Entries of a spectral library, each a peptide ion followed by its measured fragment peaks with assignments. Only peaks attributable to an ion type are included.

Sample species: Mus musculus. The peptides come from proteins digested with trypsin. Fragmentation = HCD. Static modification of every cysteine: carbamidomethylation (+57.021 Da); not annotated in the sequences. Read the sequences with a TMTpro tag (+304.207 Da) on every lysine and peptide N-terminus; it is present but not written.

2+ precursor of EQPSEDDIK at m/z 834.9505
305.21   0.30 "whole tag" | 406.26   0.16 "a1+" | 434.26   1.00 "b1+" | 451.32   1.00 "y1+" | 534.32   0.13 "a2+"
562.32   0.81 "b2+" | 564.40   0.59 "y2+" | 679.43   0.43 "y3+" | 794.46   0.16 "y4+" | 875.45   0.13 "b5+"
990.47   0.20 "b6+" | 1105.50   0.44 "b7+" | 1107.59   0.46 "y7+" | 1218.61   0.14 "y8-NH3+"
Confidence: 99%

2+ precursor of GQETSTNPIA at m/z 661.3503
183.15   0.56 "int. PI-CO" | 203.14   0.05 "y2+" | 211.14   0.27 "int. PI" | 212.10   0.02 "int. NP" | 216.10   0.05 "int. TN"
285.12   0.02 "int. STN-H2O" | 300.19   0.35 "y3+" | 303.13   0.02 "int. STN" | 305.21   0.03 "whole tag" | 325.19   0.04 "int. NPI"
362.24   0.04 "b1+" | 490.29   0.12 "b2+" | 591.34   0.02 "a3+" | 619.34   0.28 "b3+" | 702.37   0.05 "b4-H2O+"
720.38   0.29 "b4+" | 779.42   0.02 "a5+" | 789.41   0.09 "b5-H2O+" | 807.42   0.17 "b5+" | 880.47   0.03 "a6+"
890.45   0.18 "b6-H2O+" | 908.46   0.19 "b6+" | 994.51   0.11 "a7+" | 1004.50   0.14 "b7-H2O+" | 1005.48   0.07 "b7-NH3+"
1022.51   1.00 "b7+"
Confidence: 99%

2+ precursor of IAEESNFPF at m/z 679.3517
120.08   0.39 "imm(F)" | 166.09   0.02 "y1+" | 201.09   0.01 "int. AE" | 202.08   0.03 "int. SN" | 241.08   0.01 "int. EE-H2O"
245.13   0.02 "y2-H2O+" | 259.09   0.01 "int. EE" | 263.14   1.00 "y2+" | 305.21   0.03 "whole tag" | 390.30   0.04 "a1+"
410.21   0.05 "y3+" | 418.30   0.18 "b1+" | 489.34   0.16 "b2+" | 590.38   0.01 "a3+" | 618.38   0.23 "b3+"
719.42   0.02 "a4+" | 729.41   0.03 "b4-H2O+" | 747.42   0.23 "b4+" | 806.46   0.01 "a5+" | 816.44   0.10 "b5-H2O+"
834.45   0.15 "b5+" | 920.50   0.09 "a6+" | 930.48   0.11 "b6-H2O+" | 931.47   0.02 "b6-NH3+" | 948.50   0.66 "b6+"
1067.57   0.23 "a7+" | 1077.55   0.01 "b7-H2O+" | 1078.54   0.02 "b7-NH3+" | 1095.56   0.39 "b7+"
Confidence: 99%